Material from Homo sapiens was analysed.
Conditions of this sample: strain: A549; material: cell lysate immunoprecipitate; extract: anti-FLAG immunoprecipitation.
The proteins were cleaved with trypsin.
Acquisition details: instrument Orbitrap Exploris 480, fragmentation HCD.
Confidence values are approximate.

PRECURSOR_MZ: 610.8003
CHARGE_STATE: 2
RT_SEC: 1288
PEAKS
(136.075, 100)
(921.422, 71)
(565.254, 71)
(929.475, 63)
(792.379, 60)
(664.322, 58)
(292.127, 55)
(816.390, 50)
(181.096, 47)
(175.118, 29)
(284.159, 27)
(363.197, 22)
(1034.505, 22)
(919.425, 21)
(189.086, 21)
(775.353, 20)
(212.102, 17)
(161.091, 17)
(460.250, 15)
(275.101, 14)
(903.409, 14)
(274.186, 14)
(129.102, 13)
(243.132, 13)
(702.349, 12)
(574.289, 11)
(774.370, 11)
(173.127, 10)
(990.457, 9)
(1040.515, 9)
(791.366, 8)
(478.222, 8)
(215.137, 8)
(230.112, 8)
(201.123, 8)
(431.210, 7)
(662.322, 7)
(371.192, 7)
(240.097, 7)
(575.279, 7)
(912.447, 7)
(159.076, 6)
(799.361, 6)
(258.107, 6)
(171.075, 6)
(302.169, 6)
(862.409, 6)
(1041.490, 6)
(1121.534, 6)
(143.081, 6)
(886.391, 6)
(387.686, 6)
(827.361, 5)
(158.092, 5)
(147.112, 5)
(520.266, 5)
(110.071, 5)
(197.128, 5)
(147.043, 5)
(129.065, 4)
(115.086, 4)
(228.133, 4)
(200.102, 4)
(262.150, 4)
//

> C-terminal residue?
Arginine, i.e. R.

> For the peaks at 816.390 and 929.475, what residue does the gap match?
Between the peaks lies a gap of 113.085, matching leucine or isoleucine (L/I), for which the residue mass is 113.084.

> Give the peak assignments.
* 136.075 = imm(Y)
* 929.475 = y8
* 292.127 = b2
* 816.390 = y7
* 175.118 = y1
* 460.250 = y4
* 275.101 = b2-NH3
* 274.186 = y2
* 702.349 = y6
* 574.289 = y5
* 1040.515 = y9-NH3
* 912.447 = y8-NH3
* 799.361 = y7-NH3
* 158.092 = y1-NH3
* 520.266 = y9-H2O^2

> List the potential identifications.
YQINQNGEVR (near certain)
Probably co-isolated: TSLEQVSDTSR (2+), giving b2 189.086, y2 262.150, b3 302.169, y3 363.197, b4 431.210, y4 478.222, y5 565.254, y6 664.322, y7 792.379, y8 921.422, y9 1034.505, y10 1121.534